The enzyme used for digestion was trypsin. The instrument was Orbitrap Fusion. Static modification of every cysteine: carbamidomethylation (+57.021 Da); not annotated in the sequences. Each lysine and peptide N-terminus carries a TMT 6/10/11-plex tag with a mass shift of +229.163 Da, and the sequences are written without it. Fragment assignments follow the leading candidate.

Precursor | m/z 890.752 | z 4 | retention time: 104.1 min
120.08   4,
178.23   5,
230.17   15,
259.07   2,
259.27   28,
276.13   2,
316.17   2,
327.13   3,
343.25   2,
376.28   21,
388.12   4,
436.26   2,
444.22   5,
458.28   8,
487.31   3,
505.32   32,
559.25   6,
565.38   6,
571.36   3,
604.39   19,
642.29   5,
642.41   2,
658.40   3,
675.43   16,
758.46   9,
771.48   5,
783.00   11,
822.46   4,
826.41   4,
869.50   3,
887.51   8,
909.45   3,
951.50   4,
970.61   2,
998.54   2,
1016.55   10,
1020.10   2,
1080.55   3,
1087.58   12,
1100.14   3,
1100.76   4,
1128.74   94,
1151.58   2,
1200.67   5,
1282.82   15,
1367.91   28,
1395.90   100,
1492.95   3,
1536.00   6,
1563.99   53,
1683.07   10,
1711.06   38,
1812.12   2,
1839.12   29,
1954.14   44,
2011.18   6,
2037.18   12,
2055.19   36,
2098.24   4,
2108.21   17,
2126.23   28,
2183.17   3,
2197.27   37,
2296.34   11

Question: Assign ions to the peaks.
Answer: 120.08 = imm. F | 230.17 = intact tag | 276.13 = int. FQ | 316.17 = int. PAF | 343.25 = b1 | 376.28 = y1 | 436.26 = int. PGLPA | 444.22 = int. PAFQ | 458.28 = b2 | 487.31 = y2-H2O | 505.32 = y2 | 559.25 = int. PAFQD | 571.36 = b3 | 604.39 = y3 | 658.40 = b4 | 675.43 = y4 | 758.46 = y5-CH4SO | 771.48 = b5 | 822.46 = y5 | 887.51 = y6-CH4SO | 951.50 = y6 | 1016.55 = y7-CH4SO | 1080.55 = y7 | 1087.58 = y8-CH4SO | 1128.74 = b6 | 1151.58 = y8 | 1200.67 = y9-CH4SO | 1282.82 = b8 | 1367.91 = a9 | 1395.90 = b9 | 1492.95 = b10 | 1536.00 = a11 | 1563.99 = b11 | 1683.07 = a12 | 1711.06 = b12 | 1839.12 = b13 | 1954.14 = b14 | 2037.18 = b15-H2O | 2055.19 = b15 | 2098.24 = a16 | 2108.21 = b16-H2O | 2126.23 = b16 | 2197.27 = b17 | 2296.34 = b18

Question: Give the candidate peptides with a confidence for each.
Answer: IDLSLKPGLPAFQDTAAVLAEEM(ox)AVEK (confidence 99%)

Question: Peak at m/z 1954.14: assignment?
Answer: The m/z 1954.14 peak is b14, meaning the first 14 residues (IDLSLKPGLPAFQD), charge 1+.

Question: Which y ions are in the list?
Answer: y1, y2, y3, y4, y5, y6, y7 and y8.

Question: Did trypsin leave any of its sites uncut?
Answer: No, none.